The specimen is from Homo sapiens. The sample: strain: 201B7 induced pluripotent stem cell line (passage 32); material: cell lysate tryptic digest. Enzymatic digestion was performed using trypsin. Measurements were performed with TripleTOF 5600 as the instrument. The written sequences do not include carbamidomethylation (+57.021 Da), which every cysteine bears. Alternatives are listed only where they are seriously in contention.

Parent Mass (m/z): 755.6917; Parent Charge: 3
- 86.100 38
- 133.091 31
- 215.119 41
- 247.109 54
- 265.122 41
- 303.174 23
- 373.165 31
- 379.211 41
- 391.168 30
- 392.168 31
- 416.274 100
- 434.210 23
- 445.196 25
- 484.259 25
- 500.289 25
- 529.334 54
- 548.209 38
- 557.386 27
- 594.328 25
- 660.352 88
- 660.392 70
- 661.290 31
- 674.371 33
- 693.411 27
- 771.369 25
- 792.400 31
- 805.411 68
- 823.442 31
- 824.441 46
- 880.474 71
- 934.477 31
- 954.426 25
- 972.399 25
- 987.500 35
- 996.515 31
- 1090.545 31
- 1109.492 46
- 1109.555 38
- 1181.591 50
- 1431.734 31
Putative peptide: EYDWLQHLANDGYMLLAGR
ID confidence: probable, 90%
Other candidates: n/a
Molecular formula: C102H149N27O30S | Theoretical neutral mass: 2264.0684 Da | Error: -6.7 ppm | Intensity explained: 23% | Backbone bonds with an ion: 5 of 18 | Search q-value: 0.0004 | Source protein: Midasin (MDN1, Q9NU22) | Organism: Homo sapiens | Observed mass: 2264.053 Da
Explained peaks: 265.122 = a2, 303.174 = y3, 379.211 = int. LQH, 660.392 = y6, 771.369 = y14-NH3++, 823.442 = y7, 880.474 = y8, 954.426 = b7-H2O, 1109.555 = y10